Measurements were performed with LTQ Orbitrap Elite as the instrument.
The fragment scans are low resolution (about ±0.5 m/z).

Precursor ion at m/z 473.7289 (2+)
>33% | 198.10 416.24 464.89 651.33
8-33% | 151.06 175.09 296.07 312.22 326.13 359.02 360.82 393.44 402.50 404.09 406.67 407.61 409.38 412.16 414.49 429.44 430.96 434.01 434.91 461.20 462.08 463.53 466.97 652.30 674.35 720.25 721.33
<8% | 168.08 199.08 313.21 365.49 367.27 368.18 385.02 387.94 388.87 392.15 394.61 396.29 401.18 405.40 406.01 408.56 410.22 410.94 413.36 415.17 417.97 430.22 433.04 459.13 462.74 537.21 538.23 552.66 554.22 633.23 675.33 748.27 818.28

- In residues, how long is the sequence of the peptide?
  The peptide has 7 residues.

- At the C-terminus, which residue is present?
  Arginine (R)

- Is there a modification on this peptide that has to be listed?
  The answer is yes: phosphorylation on S2.

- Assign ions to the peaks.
  175.09 y1 +R; 312.22 y2 +H; 554.22 y4 +EI; 651.33 y5 +P; 326.13 y5²⁺; 818.28 y6 +S[Phospho]; 296.07 b2 +KS[Phospho]; 360.82 y6-H3PO4²⁺; 198.10 b2-H3PO4; 674.35 b6-H3PO4; 464.89 p-H2O²⁺; 652.30 y5+i; 675.33 b6-H3PO4+i

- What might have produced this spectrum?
  KS[Phospho]PEIHR - 98%

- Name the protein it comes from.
  Thyroid hormone receptor-associated protein 3 (Thrap3, Q569Z6), residues 668 to 674 (not unique: other genes encoding it, 1).

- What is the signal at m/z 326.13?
  m/z 326.13: y5²⁺, the last 5 residues (PEIHR), charge 2+.

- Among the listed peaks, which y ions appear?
  y1, y2, y4, y5 and y6.